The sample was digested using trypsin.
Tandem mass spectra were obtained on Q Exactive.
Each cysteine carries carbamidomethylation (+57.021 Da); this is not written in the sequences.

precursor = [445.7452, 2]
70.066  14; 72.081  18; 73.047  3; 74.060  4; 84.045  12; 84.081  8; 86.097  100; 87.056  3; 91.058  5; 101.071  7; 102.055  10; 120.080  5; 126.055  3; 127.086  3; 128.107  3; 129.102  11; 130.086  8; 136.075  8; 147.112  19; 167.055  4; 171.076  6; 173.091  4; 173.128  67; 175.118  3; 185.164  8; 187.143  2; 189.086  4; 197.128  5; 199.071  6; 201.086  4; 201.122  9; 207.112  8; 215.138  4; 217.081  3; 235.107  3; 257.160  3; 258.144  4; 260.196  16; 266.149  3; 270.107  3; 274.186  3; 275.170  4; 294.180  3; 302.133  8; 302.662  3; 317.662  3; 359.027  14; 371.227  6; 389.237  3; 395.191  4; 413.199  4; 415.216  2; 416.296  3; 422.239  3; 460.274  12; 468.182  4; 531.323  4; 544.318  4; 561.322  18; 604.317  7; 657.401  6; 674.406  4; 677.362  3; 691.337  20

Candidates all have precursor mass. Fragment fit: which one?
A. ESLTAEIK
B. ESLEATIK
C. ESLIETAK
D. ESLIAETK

(A)

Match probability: 0.99
Assignments: Imm-L/I = 86.097, y1 = 147.112, y5 = 561.322, y2 = 260.196, y4 = 460.274, Imm-E-H2O = 84.045, y1-H2O = 129.102, a1 = 102.055, y1-NH3 = 130.086, TAE internal = 302.133, Imm-K-NH3 = 84.081, y3-H2O = 371.227, b2-H2O = 199.071, Imm-T = 74.060, a2 = 189.086, y6 = 674.406, b4-H2O = 413.199, y3 = 389.237, b2 = 217.081, LTAE internal = 415.216